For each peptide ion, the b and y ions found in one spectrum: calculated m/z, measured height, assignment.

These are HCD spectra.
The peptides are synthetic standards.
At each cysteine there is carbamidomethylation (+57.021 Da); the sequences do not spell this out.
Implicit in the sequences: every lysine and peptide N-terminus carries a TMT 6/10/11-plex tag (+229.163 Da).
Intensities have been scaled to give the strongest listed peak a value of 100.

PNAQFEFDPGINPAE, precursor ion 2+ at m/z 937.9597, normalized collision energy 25
148.06 ... 2% (y1+)
219.10 ... 7% (y2+)
316.15 ... 100% (y3+)
430.19 ... 50% (y4+)
512.30 ... 2% (b3+)
640.36 ... 9% (b4+)
697.35 ... 45% (y7+)
787.43 ... 8% (b5+)
812.38 ... 6% (y8+)
916.47 ... 16% (b6+)
1063.54 ... 14% (b7+)
1178.57 ... 76% (b8+)
1332.64 ... 8% (b10+)
1445.73 ... 24% (b11+)
1559.77 ... 18% (b12+)

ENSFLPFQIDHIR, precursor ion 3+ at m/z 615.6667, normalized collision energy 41
175.12 ... 20% (y1+)
213.13 ... 2% (y3++)
288.20 ... 8% (y2+)
359.21 ... 11% (b1+)
391.22 ... 1% (y6++)
425.26 ... 64% (y3+)
464.75 ... 1% (y7++)
473.26 ... 24% (b2+)
513.28 ... 2% (y8++)
540.29 ... 15% (y4+)
560.29 ... 100% (b3+)
653.37 ... 21% (y5+)
707.36 ... 81% (b4+)
781.43 ... 24% (y6+)
820.44 ... 29% (b5+)
928.50 ... 22% (y7+)
1025.55 ... 36% (y8+)
1138.64 ... 1% (y9+)

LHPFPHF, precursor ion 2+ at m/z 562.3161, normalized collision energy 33
303.15 ... 31% (y2+)
343.25 ... 22% (b1+)
362.72 ... 31% (b4++)
400.20 ... 75% (y3+)
411.25 ... 6% (b5++)
479.78 ... 25% (b6++)
480.31 ... 75% (b2+)
547.27 ... 2% (y4+)
577.37 ... 13% (b3+)
644.32 ... 9% (y5+)
724.43 ... 100% (b4+)
781.38 ... 1% (y6+)
821.49 ... 1% (b5+)

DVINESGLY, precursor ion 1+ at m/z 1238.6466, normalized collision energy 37
345.20 ... 100% (b1+)
444.27 ... 76% (b2+)
557.35 ... 32% (b3+)
671.39 ... 28% (b4+)
800.44 ... 16% (b5+)
887.47 ... 8% (b6+)
944.49 ... 9% (b7+)
1057.57 ... 2% (b8+)

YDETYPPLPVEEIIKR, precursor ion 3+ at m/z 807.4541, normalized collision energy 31
175.12 ... 17% (y1+)
266.69 ... 2% (y2++)
323.23 ... 1% (y3++)
379.78 ... 16% (y4++)
393.23 ... 11% (b1+)
444.30 ... 19% (y5++)
508.26 ... 30% (b2+)
508.82 ... 2% (y6++)
532.38 ... 1% (y2+)
606.88 ... 59% (y8++)
637.30 ... 15% (b3+)
645.46 ... 3% (y3+)
663.42 ... 2% (y9++)
711.95 ... 8% (y10++)
738.35 ... 29% (b4+)
760.47 ... 100% (y11++)
842.01 ... 12% (y12++)
887.59 ... 7% (y5+)
892.53 ... 11% (y13++)
901.41 ... 98% (b5+)
957.05 ... 18% (y14++)
998.47 ... 4% (b6+)
1014.56 ... 15% (y15++)
1016.63 ... 7% (y6+)
1115.70 ... 5% (y7+)
1123.62 ... 15% (b15++)
1208.60 ... 25% (b8+)
1212.75 ... 50% (y8+)
1325.84 ... 4% (y9+)
1422.89 ... 14% (y10+)
1519.94 ... 11% (y11+)
1533.77 ... 3% (b11+)
1662.81 ... 2% (b12+)

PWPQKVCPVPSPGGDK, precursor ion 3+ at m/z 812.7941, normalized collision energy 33
246.15 ... 2% (y2++)
327.22 ... 6% (b1+)
351.70 ... 15% (y5++)
376.28 ... 100% (y1+)
395.22 ... 2% (y6++)
443.75 ... 2% (y7++)
491.30 ... 10% (y2+)
513.30 ... 38% (b2+)
548.34 ... 40% (b5++)
597.87 ... 24% (b6++)
605.35 ... 22% (y4+)
677.89 ... 53% (b7++)
702.40 ... 86% (y5+)
726.42 ... 9% (b8++)
738.41 ... 9% (b4+)
775.95 ... 24% (b9++)
789.43 ... 23% (y6+)
849.98 ... 3% (y12++)
867.99 ... 4% (b11++)
886.48 ... 96% (y7+)
962.54 ... 12% (y14++)
985.55 ... 5% (y8+)
1082.60 ... 13% (y9+)
1095.67 ... 10% (b5+)
1194.74 ... 7% (b6+)
1242.64 ... 6% (y10+)
1354.77 ... 5% (b7+)
1550.89 ... 4% (b9+)

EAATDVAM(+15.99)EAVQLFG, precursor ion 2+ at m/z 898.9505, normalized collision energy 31
223.11 ... 11% (y2+)
336.19 ... 7% (y3+)
464.25 ... 9% (y4+)
602.33 ... 9% (b4+)
717.36 ... 32% (b5+)
816.43 ... 77% (b6+)
887.47 ... 100% (b7+)
1163.55 ... 20% (b9+)
1234.58 ... 32% (b10+)
1333.65 ... 32% (b11+)
1461.71 ... 7% (b12+)

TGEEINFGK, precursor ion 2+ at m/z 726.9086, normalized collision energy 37
331.22 ... 31% (b1+)
376.28 ... 28% (y1+)
388.24 ... 14% (b2+)
433.30 ... 57% (y2+)
517.28 ... 49% (b3+)
580.37 ... 44% (y3+)
646.32 ... 100% (b4+)
694.41 ... 61% (y4+)
759.41 ... 38% (b5+)
807.49 ... 31% (y5+)
873.45 ... 51% (b6+)
936.54 ... 17% (y6+)
1020.52 ... 19% (b7+)
1065.58 ... 5% (y7+)
1077.54 ... 11% (b8+)
1122.60 ... 22% (y8+)

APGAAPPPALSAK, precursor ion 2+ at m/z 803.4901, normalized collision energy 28
301.21 ... 96% (b1+)
376.28 ... 13% (y1+)
398.26 ... 2% (b2+)
447.31 ... 7% (y2+)
455.28 ... 4% (b3+)
456.79 ... 9% (y7++)
505.32 ... 49% (y8++)
526.32 ... 24% (b4+)
534.34 ... 13% (y3+)
540.83 ... 2% (y9++)
597.36 ... 90% (b5+)
647.43 ... 5% (y4+)
653.39 ... 53% (y12++)
694.41 ... 8% (b6+)
815.52 ... 8% (y6+)
912.57 ... 20% (y7+)
959.55 ... 2% (b9+)
1009.62 ... 100% (y8+)
1072.64 ... 3% (b10+)
1080.66 ... 13% (y9+)
1151.70 ... 3% (y10+)
1208.72 ... 2% (y11+)
1230.70 ... 4% (b12+)
1305.77 ... 57% (y12+)

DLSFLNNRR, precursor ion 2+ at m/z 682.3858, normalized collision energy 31
175.12 ... 100% (y1+)
331.22 ... 4% (y2+)
345.20 ... 28% (b1+)
445.26 ... 1% (y3+)
453.75 ... 1% (y7++)
458.28 ... 6% (b2+)
510.29 ... 85% (y8++)
545.31 ... 6% (b3+)
559.31 ... 3% (y4+)
595.33 ... 22% (b8++)
672.39 ... 2% (y5+)
692.38 ... 6% (b4+)
805.47 ... 7% (b5+)
819.46 ... 1% (y6+)
906.49 ... 4% (y7+)
919.51 ... 6% (b6+)
1019.57 ... 15% (y8+)
1033.55 ... 9% (b7+)
1189.65 ... 66% (b8+)

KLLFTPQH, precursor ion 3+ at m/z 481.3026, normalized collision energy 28
156.08 ... 94% (y1+)
284.14 ... 1% (y2+)
294.22 ... 3% (b1++)
350.76 ... 5% (b2++)
381.19 ... 8% (y3+)
407.30 ... 13% (b3++)
480.84 ... 25% (b4++)
531.36 ... 84% (b5++)
579.89 ... 3% (b6++)
643.92 ... 100% (b7++)
813.60 ... 1% (b3+)
960.66 ... 1% (b4+)
1061.71 ... 3% (b5+)